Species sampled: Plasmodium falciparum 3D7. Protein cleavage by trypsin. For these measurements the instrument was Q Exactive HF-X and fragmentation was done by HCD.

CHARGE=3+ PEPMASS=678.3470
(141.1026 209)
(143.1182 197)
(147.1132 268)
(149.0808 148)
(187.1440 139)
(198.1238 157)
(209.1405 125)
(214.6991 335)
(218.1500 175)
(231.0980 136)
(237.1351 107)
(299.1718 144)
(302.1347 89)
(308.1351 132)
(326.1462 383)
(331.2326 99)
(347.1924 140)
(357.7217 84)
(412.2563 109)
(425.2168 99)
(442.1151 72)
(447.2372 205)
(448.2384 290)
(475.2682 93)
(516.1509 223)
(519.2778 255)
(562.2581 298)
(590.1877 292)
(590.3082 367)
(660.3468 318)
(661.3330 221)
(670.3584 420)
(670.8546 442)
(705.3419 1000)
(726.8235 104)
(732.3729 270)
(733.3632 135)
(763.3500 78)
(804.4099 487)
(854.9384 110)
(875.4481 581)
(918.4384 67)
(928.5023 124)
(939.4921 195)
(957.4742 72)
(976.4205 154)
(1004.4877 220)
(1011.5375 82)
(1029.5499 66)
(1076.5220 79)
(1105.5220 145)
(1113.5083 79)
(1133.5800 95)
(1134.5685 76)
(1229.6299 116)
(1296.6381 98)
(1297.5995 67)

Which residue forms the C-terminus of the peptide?
Lysine, i.e. K.

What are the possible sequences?
TSHVAQIYGHEDNIHLAK (confidence 0.99)

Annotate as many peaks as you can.
326.1462 = b3 | 147.1132 = y1 | 939.4921 = y8 | 218.1500 = y2 | 308.1351 = b3-H2O | 726.8235 = b13^2 | 331.2326 = y3 | 425.2168 = b4 | 1296.6381 = y11 | 1133.5800 = y10 | 1076.5220 = b10-H2O | 957.4742 = b9

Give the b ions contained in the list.
b3, b4, b9 and b13.

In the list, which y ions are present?
y1, y2, y3, y8, y10 and y11.